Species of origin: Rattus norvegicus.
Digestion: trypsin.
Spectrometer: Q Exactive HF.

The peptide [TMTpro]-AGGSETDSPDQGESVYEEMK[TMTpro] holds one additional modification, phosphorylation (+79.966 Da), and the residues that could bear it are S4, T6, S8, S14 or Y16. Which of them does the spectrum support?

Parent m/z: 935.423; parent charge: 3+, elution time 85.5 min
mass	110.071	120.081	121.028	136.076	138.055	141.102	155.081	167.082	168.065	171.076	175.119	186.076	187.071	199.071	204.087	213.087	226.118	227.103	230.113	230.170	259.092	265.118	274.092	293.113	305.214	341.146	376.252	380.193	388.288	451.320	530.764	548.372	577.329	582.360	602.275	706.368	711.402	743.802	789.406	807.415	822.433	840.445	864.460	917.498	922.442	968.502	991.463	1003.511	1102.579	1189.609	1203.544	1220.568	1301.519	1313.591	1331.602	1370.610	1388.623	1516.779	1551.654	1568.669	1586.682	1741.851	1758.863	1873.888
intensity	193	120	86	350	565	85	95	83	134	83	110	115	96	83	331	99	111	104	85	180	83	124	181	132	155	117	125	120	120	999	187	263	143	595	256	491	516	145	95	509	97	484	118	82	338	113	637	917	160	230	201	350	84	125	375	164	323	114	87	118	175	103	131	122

It sits on S8: [TMTpro]-AGGSETDS[Phospho]PDQGESVYEEMK[TMTpro]. Putting the modification on S8 matches b6 at 807.415 and b7 at 922.442; putting it on T6 does not. b5 at 706.368, b6 at 807.415 and b7 at 922.442: consistent with S8, not with S4. The fragment evidence, y7 at 1189.609 and b10 at 1301.519, agrees with S8 but not with S14.

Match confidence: 0.99
Fragment annotation:
451.320 y1 +K[TMTpro]
582.360 y2 +M
711.402 y3 +E
840.445 y4 +E
1003.511 y5 +Y
1102.579 y6 +V
1189.609 y7 +S
376.252 b1 +[TMTpro]-A
577.329 b4 +GGS
706.368 b5 +E
807.415 b6 +T
922.442 b7 +D
1301.519 b10 +S[Phospho]PD
822.433 y4-H2O
789.406 b6-H2O
991.463 b8-H3PO4
1203.544 b10-H3PO4
1331.602 b11-H3PO4
1388.623 b12-H3PO4
187.071 int GE
213.087 int PD
259.092 int EE
265.118 int YE-CO
293.113 int YE
341.146 int PDQ
136.076 immonium Y
305.214 tag ion